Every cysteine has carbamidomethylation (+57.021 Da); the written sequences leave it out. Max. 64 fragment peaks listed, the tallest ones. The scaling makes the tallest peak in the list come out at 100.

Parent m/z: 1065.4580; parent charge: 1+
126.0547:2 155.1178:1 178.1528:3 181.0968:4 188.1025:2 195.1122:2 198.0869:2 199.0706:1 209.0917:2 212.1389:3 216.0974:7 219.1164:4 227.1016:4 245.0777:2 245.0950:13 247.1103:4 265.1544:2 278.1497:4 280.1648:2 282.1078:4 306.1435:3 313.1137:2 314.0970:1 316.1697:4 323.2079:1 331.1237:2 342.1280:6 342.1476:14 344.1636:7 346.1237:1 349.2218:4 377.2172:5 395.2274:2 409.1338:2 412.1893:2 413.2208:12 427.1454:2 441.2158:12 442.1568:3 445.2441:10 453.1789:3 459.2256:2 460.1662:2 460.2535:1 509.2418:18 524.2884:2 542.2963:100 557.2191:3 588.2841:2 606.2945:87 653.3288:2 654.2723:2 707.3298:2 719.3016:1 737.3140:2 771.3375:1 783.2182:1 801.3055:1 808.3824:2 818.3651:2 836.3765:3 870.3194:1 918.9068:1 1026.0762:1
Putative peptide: NTDEPPM(ox)VF
Confidence: 99%
Could also be: none
Molecular formula: C46H68N10O17S; Calculated monoisotopic mass: 1064.4485 Da; Error: +2.1 ppm; Share of listed intensity explained: 70%; Backbone bonds with an ion: 6 of 8; Species: Homo sapiens; Order not shown by the fragments: N1-T2, V8-F9
Peak assignments: y2+ 265.1544, y3+ 412.1893, y4+ 509.2418, y5+ 606.2945, b2+ 216.0974, b3+ 331.1237, b4+ 460.1662, b5+ 557.2191, b6+ 654.2723, b7+ 801.3055, y4-CH4SO+ 445.2441, y5-CH4SO+ 542.2963, b4-H2O+ 442.1568, b8-CH4SO+ 836.3765, a2+ 188.1025, internal-DEP 342.1280, internal-PPM(ox) 342.1476, internal-PM(ox)V 344.1636, internal-TDE 346.1237, internal-PPM(ox)V 441.2158

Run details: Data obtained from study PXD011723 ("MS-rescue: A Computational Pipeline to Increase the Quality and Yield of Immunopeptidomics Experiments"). The sample under study is from Homo sapiens. Take into account that no protease digestion was applied to these peptides. Instrument for these spectra: Orbitrap Fusion Lumos.